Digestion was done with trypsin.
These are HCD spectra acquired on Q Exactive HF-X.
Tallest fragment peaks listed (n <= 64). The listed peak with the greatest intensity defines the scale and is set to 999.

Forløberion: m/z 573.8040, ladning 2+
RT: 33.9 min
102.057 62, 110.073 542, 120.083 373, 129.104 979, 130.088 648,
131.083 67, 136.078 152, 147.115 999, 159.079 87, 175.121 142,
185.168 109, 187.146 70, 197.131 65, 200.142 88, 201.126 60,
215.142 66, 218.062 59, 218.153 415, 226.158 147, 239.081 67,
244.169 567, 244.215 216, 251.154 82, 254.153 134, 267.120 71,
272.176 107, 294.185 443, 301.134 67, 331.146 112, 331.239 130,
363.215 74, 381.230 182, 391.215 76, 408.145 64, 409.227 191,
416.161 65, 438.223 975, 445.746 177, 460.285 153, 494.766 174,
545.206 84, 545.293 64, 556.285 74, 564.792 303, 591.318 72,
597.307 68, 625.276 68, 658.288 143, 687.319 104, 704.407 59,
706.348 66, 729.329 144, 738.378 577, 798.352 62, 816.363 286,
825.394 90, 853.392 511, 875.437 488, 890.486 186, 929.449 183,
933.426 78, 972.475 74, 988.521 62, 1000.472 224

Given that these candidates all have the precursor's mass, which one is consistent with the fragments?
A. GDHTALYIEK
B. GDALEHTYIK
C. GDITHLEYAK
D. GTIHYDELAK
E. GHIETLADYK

D, peptide GTIHYDELAK.

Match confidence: 0.99
Explained peaks: {"immonium E": 102.057, "immonium H": 110.073, "y1-H2O": 129.104, "y1-NH3": 130.088, "a2": 131.083, "immonium Y": 136.078, "y1": 147.115, "b2": 159.079, "TI-CO internal": 187.146, "TI-H2O internal": 197.131, "y2-H2O": 200.142, "y2-NH3": 201.126, "TI internal": 215.142, "y2": 218.153, "a3": 244.169, "IH internal": 251.154, "b3-H2O": 254.153, "HY internal": 301.134, "y3": 331.239, "a4": 381.230, "b4-H2O": 391.215, "YDE internal": 408.145, "b4": 409.227, "HYD internal": 416.161, "y7 2+": 438.223, "y4": 460.285, "y8 2+": 494.766, "HYDE internal": 545.206, "y9 2+": 545.293, "precursor-H2O 2+": 564.792, "b6": 687.319, "y6": 738.378, "b7-H2O": 798.352, "b7": 816.363, "y7": 875.437, "b8": 929.449, "y8": 988.521}